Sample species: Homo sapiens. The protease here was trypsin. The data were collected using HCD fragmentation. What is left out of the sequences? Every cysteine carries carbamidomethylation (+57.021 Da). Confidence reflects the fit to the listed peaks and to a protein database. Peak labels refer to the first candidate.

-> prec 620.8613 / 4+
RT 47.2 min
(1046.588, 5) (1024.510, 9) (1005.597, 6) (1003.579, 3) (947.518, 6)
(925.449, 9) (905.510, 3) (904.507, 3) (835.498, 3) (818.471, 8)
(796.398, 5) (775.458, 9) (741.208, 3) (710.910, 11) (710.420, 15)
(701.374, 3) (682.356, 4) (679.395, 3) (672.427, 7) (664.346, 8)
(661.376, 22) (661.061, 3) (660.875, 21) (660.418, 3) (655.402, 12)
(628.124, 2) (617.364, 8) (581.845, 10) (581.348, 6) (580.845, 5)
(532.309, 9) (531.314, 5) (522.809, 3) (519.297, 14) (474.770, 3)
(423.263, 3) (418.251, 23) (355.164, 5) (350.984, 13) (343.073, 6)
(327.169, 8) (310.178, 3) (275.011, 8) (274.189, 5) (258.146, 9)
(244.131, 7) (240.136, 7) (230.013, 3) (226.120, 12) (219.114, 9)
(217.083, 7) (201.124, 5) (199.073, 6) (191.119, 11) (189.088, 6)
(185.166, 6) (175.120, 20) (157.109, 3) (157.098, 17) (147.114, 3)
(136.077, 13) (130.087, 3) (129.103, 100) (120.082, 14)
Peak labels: 129.103 a2, 136.077 immonium Y, 157.098 b2, 157.109 y1-H2O, 175.120 y1, 189.088 SE-CO internal, 199.073 SE-H2O internal, 217.083 SE internal, 226.120 b3-H2O, 240.136 EK-H2O internal, 244.131 b3, 258.146 EK internal, 274.189 y2, 355.164 b4-H2O, 418.251 y7++, 474.770 b8++, 522.809 b9-NH3++, 531.314 b9++, 532.309 y9++, 580.845 b10++, 581.348 b10++ isotope, 581.845 y10++, 617.364 y11++, 655.402 y6-NH3, 660.875 y12++, 661.376 y12++ isotope, 664.346 b6, 672.427 y6, 710.420 y13++, 775.458 y20+++, 818.471 y7-NH3, 835.498 y7, 947.518 y8-NH3, 1046.588 y9-NH3
Best hit: GVSEKYRKLVSAVVEYGGKRVR
Confidence in the match: secure
Close rivals: nothing close
PTMs: none
Calculated monoisotopic mass: 2479.4023 Da
Matched intensity: 70%
Neutral mass: 2479.416 Da